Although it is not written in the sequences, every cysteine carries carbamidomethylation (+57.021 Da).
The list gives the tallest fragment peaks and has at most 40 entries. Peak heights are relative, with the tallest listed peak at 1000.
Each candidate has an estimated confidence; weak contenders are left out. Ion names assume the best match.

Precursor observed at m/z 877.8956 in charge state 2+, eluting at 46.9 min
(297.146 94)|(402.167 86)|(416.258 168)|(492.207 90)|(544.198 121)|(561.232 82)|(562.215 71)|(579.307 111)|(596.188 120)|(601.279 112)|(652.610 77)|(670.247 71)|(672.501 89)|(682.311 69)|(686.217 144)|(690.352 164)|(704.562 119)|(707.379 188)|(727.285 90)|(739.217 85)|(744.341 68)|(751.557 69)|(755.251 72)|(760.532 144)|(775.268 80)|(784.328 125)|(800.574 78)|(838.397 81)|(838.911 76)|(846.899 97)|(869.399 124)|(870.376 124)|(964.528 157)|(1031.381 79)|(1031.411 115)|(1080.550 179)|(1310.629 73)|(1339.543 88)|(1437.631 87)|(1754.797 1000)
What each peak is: 416.258 y4; 707.379 y6 +QY; 964.528 y9 +SAV; 561.232 b5; 1339.543 b12; 690.352 y6-NH3; 784.328 y14-NH3^2; 544.198 b5-NH3; 727.285 b7-CH4SO; 1031.411 b10-NH3; 869.399 prec-NH3^2; 1754.797 prec
Hits: {"LGM[+15.9949]ENDDSAVQYAIGR": "probable"}
Modified residues: oxidation on M3; Molecular formula: C72H115N21O28S; Precursor error: -9.9 ppm; Bonds covered: 4 of 15; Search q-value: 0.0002; Protein match: Cleavage stimulation factor subunit 1 (CSTF1, A0JN63); Residues: 56-71; Organism: Bos taurus; Measured neutral mass: 1753.777 Da

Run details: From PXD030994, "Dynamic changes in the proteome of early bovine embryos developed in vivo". The analysed material came from Bos taurus. Digest: trypsin. MS/MS acquired on timsTOF Pro.